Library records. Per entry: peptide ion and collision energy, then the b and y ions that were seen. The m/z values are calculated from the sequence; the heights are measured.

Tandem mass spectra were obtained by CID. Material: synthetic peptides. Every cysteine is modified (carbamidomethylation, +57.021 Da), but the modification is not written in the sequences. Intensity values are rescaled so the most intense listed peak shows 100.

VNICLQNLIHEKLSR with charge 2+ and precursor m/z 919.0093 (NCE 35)
262.15[2%] y2+
327.20[4%] b3+
375.24[9%] y3+
487.23[5%] b4+
498.30[1%] y8++
503.33[30%] y4+
555.32[3%] y9++
600.32[5%] b5+
603.33[1%] b10++
619.35[2%] y10++
632.37[34%] y5+
667.85[2%] b11++
675.90[10%] y11++
728.38[6%] b6+
731.90[1%] b12++
755.91[33%] y12++
769.43[100%] y6+
788.44[3%] b13++
812.45[49%] y13++
831.95[2%] b14++
842.42[6%] b7+
869.48[19%] y14++
882.52[53%] y7+
955.50[15%] b8+
995.60[27%] y8+
1068.59[11%] b9+
1109.64[52%] y9+
1205.65[19%] b10+
1237.70[42%] y10+
1334.69[24%] b11+
1350.79[25%] y11+
1462.78[10%] b12+
1510.82[14%] y12+
1575.87[5%] b13+
1623.90[2%] y13+
1662.90[5%] b14+

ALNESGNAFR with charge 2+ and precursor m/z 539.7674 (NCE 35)
175.12[5%] y1+
185.13[12%] b2+
282.65[1%] y5++
299.17[11%] b3+
322.19[26%] y2+
326.16[1%] y6++
390.69[1%] y7++
393.22[13%] y3+
428.21[25%] b4+
447.71[91%] y8++
504.25[10%] y9++
507.27[10%] y4+
515.25[21%] b5+
564.29[60%] y5+
572.27[3%] b6+
651.32[100%] y6+
686.31[4%] b7+
757.35[10%] b8+
780.36[33%] y7+
894.41[69%] y8+
904.42[6%] b9+
1007.49[1%] y9+

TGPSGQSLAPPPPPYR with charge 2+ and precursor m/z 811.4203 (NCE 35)
256.13[1%] b3+
338.18[1%] y2+
343.16[1%] b4+
400.18[1%] b5+
435.24[1%] y3+
504.29[1%] y9++
528.24[3%] b6+
532.29[4%] y4+
615.27[1%] b7+
629.34[6%] y5+
640.34[1%] y12++
726.39[7%] y6+
728.36[4%] b8+
732.39[6%] y14++
760.90[1%] y15++
799.39[26%] b9+
823.45[100%] y7+
894.48[19%] y8+
896.45[3%] b10+
993.50[3%] b11+
1007.57[4%] y9+
1090.55[3%] b12+
1094.60[5%] y10+
1187.61[1%] b13+
1222.66[1%] y11+
1279.68[1%] y12+
1284.66[1%] b14+
1366.71[1%] y13+
1447.72[1%] b15+
1463.76[1%] y14+

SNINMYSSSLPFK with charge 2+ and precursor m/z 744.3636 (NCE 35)
294.18[6%] y2+
315.17[6%] b3+
383.21[1%] y7++
391.23[100%] y3+
429.21[6%] b4+
504.32[15%] y4+
530.26[2%] y9++
560.25[18%] b5+
587.28[3%] y10++
591.35[11%] y5+
643.83[13%] y11++
678.38[16%] y6+
723.31[16%] b6+
765.41[32%] y7+
810.35[6%] b7+
897.38[6%] b8+
928.48[42%] y8+
984.41[8%] b9+
1059.52[17%] y9+
1097.49[44%] b10+
1173.56[26%] y10+
1194.55[3%] b11+
1286.64[7%] y11+
1341.61[8%] b12+

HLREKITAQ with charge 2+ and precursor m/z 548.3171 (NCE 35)
218.11[7%] y2+
251.15[5%] b2+
268.65[1%] b4++
319.16[6%] y3+
389.24[4%] b6++
407.25[3%] b3+
423.25[1%] y7++
432.25[2%] y4+
439.76[16%] b7++
475.28[100%] b8++
479.79[3%] y8++
536.29[5%] b4+
560.34[1%] y5+
664.39[10%] b5+
689.38[1%] y6+
777.47[24%] b6+
845.48[9%] y7+
878.52[4%] b7+
949.56[9%] b8+
958.57[3%] y8+

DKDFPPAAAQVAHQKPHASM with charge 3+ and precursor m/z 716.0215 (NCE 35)
223.10[1%] y4++
237.09[1%] y2+
244.13[2%] b2+
302.14[1%] b5++
308.13[1%] y3+
359.16[4%] b3+
386.19[1%] b7++
445.19[1%] y4+
457.22[1%] b9++
468.23[1%] y8++
503.75[1%] y9++
506.22[37%] b4+
521.25[2%] b10++
542.24[7%] y5+
553.28[1%] y10++
570.79[2%] b11++
603.28[1%] b5+
606.31[1%] b12++
617.31[1%] y11++
652.83[2%] y12++
670.33[4%] y6+
674.84[3%] b13++
688.35[5%] y13++
700.33[2%] b6+
723.87[1%] y14++
738.87[1%] b14++
771.37[1%] b7+
772.39[11%] y15++
798.39[3%] y7+
802.91[5%] b15++
820.92[100%] y16++
842.40[1%] b8+
851.44[2%] b16++
894.45[34%] y17++
913.44[1%] b9+
919.97[1%] b17++
935.45[4%] y8+
951.97[47%] y18++
955.49[1%] b18++
1006.49[2%] y9+
1041.50[1%] b10+
1105.56[1%] y10+
1140.57[1%] b11+
1211.61[1%] b12+
1233.62[1%] y11+
1304.65[1%] y12+
1348.66[1%] b13+
1375.69[1%] y13+
1446.73[1%] y14+
1476.72[1%] b14+
1543.78[1%] y15+

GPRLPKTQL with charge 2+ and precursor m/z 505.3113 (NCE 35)
155.08[1%] b2+
245.16[2%] y4++
260.16[9%] y2+
261.16[3%] b5++
311.18[8%] b3+
325.21[7%] b6++
350.22[1%] y6++
361.21[14%] y3+
375.73[9%] b7++
424.27[27%] b4+
428.27[2%] y7++
439.76[54%] b8++
489.30[4%] y4+
521.32[5%] b5+
586.36[13%] y5+
649.41[100%] b6+
699.44[4%] y6+
750.46[21%] b7+
855.54[1%] y7+
878.52[2%] b8+

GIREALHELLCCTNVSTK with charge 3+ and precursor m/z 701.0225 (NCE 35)
248.16[2%] y2+
264.15[1%] b5++
320.69[1%] b6++
325.18[2%] y6++
327.21[3%] b3+
335.19[14%] y3+
389.22[42%] b7++
405.19[2%] y7++
434.26[6%] y4+
453.74[90%] b8++
456.26[3%] b4+
485.21[10%] y8++
510.29[100%] b9++
527.29[11%] b5+
541.75[5%] y9++
548.30[9%] y5+
566.83[45%] b10++
598.29[6%] y10++
640.38[32%] b6+
646.84[19%] b11++
649.35[19%] y6+
731.34[14%] y12++
777.38[34%] b13++
777.44[34%] b7+
809.38[34%] y7+
823.41[4%] y14++
834.40[28%] b14++
883.94[49%] b15++
887.93[4%] y15++
906.48[11%] b8+
927.45[18%] b16++
965.98[2%] y16++
969.41[89%] y8+
977.98[8%] b17++
1019.56[7%] b9+
1022.52[1%] y17++
1082.50[44%] y9+
1132.65[9%] b10+
1195.58[18%] y10+
1292.68[1%] b11+
1324.62[6%] y11+
1461.68[1%] y12+
1574.77[1%] y13+
1667.80[1%] b14+
1774.85[1%] y15+

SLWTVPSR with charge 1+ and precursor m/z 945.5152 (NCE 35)
359.20[100%] y3+
387.20[27%] b3+
458.27[53%] y4+
488.25[72%] b4+
559.32[41%] y5+
587.32[19%] b5+
684.37[4%] b6+
745.40[41%] y6+
771.40[1%] b7+
858.48[8%] y7+

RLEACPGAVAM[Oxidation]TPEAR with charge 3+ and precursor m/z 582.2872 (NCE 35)
175.12[1%] y1+
200.12[2%] b3++
246.16[2%] y2+
270.19[1%] b2+
287.15[1%] y5++
360.67[2%] y6++
364.18[2%] b6++
375.20[3%] y3+
392.69[5%] b7++
396.19[13%] y7++
399.24[2%] b3+
428.21[28%] b8++
445.72[8%] y8++
470.27[4%] b4+
472.25[17%] y4+
477.74[62%] b9++
481.24[5%] y9++
509.75[8%] y10++
513.26[44%] b10++
558.28[12%] y11++
573.30[100%] y5+
630.30[7%] b5+
637.30[23%] b12++
638.29[8%] y12++
673.81[1%] y13++
685.83[2%] b13++
720.33[15%] y6+
727.36[2%] b6+
738.33[2%] y14++
750.35[6%] b14++
784.38[4%] b7+
785.87[5%] b15++
791.37[23%] y7+
794.88[5%] y15++
855.41[18%] b8+
890.44[9%] y8+
954.48[13%] b9+
961.48[1%] y9+
1018.50[2%] y10+
1025.52[2%] b10+
1115.55[1%] y11+
1172.56[1%] b11+

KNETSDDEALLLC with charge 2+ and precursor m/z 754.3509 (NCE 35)
243.15[1%] b2+
292.13[41%] y2+
338.15[1%] b6++
372.19[2%] b3+
405.22[21%] y3+
460.19[1%] b8++
473.24[2%] b4+
518.30[9%] y4+
552.25[5%] b10++
560.27[2%] b5+
589.34[5%] y5+
608.79[49%] b11++
665.33[61%] b12++
675.29[5%] b6+
718.38[4%] y6+
790.32[5%] b7+
833.41[2%] y7+
919.36[10%] b8+
948.43[1%] y8+
990.40[18%] b9+
1035.47[3%] y9+
1103.49[65%] b10+
1136.51[2%] y10+
1216.57[100%] b11+
1265.56[1%] y11+
1329.65[65%] b12+

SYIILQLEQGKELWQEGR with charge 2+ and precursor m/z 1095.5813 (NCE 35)
361.18[6%] y3+
364.19[21%] b3+
477.27[19%] b4+
489.24[20%] y4+
590.35[17%] b5+
615.81[1%] y10++
637.36[1%] b11++
675.32[48%] y5+
680.34[1%] y11++
718.41[13%] b6+
736.88[8%] y12++
758.42[1%] b13++
788.40[63%] y6+
800.91[11%] y13++
831.50[22%] b7+
851.46[1%] b14++
857.45[47%] y14++
913.99[52%] y15++
915.49[4%] b15++
917.45[78%] y7+
960.54[18%] b8+
970.53[26%] y16++
1008.53[4%] b17++
1045.54[32%] y8+
1088.60[2%] b9+
1102.56[72%] y9+
1145.62[14%] b10+
1230.62[67%] y10+
1273.72[5%] b11+
1359.67[100%] y11+
1402.76[28%] b12+
1472.75[84%] y12+
1515.84[27%] b13+
1600.81[44%] y13+
1701.92[12%] b14+
1713.89[35%] y14+
1826.98[6%] y15+
1829.98[5%] b15+
1940.06[1%] y16+
1959.02[11%] b16+

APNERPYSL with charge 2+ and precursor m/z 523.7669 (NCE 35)
169.10[4%] b2+
219.13[10%] y2+
283.14[1%] b3+
318.18[1%] y5++
333.17[1%] b6++
382.20[1%] y3+
412.18[7%] b4+
414.70[6%] b7++
439.72[8%] y7++
458.22[57%] b8++
479.25[33%] y4+
488.25[100%] y8++
568.28[22%] b5+
635.35[16%] y5+
665.34[1%] b6+
764.39[10%] y6+
828.40[16%] b7+
878.44[29%] y7+
915.43[9%] b8+
975.49[1%] y8+